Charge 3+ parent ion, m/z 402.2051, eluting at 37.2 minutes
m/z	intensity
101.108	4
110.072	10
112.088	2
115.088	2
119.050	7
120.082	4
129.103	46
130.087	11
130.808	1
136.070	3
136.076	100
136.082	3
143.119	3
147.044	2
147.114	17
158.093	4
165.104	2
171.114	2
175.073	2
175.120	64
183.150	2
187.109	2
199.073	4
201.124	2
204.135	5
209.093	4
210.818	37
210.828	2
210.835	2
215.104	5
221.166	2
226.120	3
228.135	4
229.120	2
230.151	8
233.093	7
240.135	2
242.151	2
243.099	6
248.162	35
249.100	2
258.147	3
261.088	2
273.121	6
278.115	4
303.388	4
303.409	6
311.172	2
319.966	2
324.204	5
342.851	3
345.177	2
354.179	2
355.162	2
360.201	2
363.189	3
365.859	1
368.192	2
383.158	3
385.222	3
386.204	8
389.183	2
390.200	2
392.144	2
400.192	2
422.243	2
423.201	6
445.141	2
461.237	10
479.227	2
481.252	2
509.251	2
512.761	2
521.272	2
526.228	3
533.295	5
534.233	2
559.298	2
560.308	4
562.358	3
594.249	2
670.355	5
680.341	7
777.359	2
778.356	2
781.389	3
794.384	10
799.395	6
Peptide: YNKEHGLDTK
Match confidence: near certain, 99%
Chemical formula: C52H81N15O18 | Intensity explained: 48% | Backbone bonds with an ion: 8 of 9 | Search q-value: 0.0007 | Measured neutral mass: 1203.593 Da
Peaks accounted for: 101.108 (imm(K)); 110.072 (imm(H)); 129.103 (y1-H2O); 130.087 (y1-NH3); 136.076 (imm(Y)); 147.114 (y1); 230.151 (y2-H2O); 248.162 (y2); 258.147 (y5-H2O^2+); 261.088 (b2-NH3); 278.115 (b2); 345.177 (y3-H2O); 363.189 (y3); 389.183 (b3-NH3); 423.201 (HGLD internal); 479.227 (b8^2+); 509.251 (NKEH internal); 512.761 (y9-NH3^2+); 521.272 (y9^2+); 533.295 (y5); 670.355 (y6); 781.389 (y7-H2O); 799.395 (y7)

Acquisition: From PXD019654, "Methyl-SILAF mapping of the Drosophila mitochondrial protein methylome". In terms of species, the sample is from Drosophila melanogaster. The protein sample was treated with trypsin for digestion. Precursors were fragmented using HCD.